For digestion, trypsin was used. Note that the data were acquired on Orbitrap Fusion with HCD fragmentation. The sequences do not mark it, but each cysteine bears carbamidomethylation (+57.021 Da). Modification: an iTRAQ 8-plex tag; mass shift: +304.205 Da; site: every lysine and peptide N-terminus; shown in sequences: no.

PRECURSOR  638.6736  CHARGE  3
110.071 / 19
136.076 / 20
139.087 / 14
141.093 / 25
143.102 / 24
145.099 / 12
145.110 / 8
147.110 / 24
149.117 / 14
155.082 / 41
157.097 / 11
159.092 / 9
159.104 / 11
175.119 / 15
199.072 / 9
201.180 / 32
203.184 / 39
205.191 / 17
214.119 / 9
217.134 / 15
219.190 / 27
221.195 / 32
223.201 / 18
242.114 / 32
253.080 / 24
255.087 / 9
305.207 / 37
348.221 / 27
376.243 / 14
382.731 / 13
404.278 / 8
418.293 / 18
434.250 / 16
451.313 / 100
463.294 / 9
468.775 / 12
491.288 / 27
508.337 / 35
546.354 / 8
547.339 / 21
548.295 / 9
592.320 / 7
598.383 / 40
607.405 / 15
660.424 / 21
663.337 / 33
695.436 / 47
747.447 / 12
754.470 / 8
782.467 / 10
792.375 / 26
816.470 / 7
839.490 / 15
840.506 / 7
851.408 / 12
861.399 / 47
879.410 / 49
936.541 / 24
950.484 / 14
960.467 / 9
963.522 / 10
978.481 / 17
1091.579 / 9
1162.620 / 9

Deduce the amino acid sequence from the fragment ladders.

Neutral mass 1912.999 Da (precursor m/z 638.6736, 3+).

y series read C-terminus first; origin at water plus a proton (19.018):
y1 451.313: +432.295 = K(+304.21)
y2 598.383: +147.070 = F
y3 695.436: +97.053 = P
y4 782.467: +87.031 = S
y5 839.490: +57.023 = G
y6 936.541: +97.051 = P
MH+ - last y ion: 977.47 = a stretch of undetermined residues

Reading from the N-terminal end, the b series starts at a proton (1.007):
b1 491.288: +490.281 = W with the terminal +304.21
b3 663.337: +172.049 = a gap that may be D + G (this step gives no order)
b4 792.375: +129.038 = E
b5 879.410: +87.035 = S
b6 978.481: +99.071 = V

The steps fix W(172.049 Da)ESVPGSPFK, where a mass stands for residues that they leave open.

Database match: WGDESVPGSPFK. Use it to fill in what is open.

GD accounts for the 172.049 gap (calc. 172.048).
Whole peptide: calculated 1913.014 Da, measured 1912.999.

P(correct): 0.99
Annotation:
159.092,W immonium
242.114,PGS internal
348.221,y3++
382.731,y4-H2O++
451.313,y1
463.294,a1
468.775,y6++
491.288,b1
598.383,y2
663.337,b3
695.436,y3
782.467,y4
792.375,b4
839.490,y5
861.399,b5-H2O
879.410,b5
936.541,y6
950.484,a6
960.467,b6-H2O
978.481,b6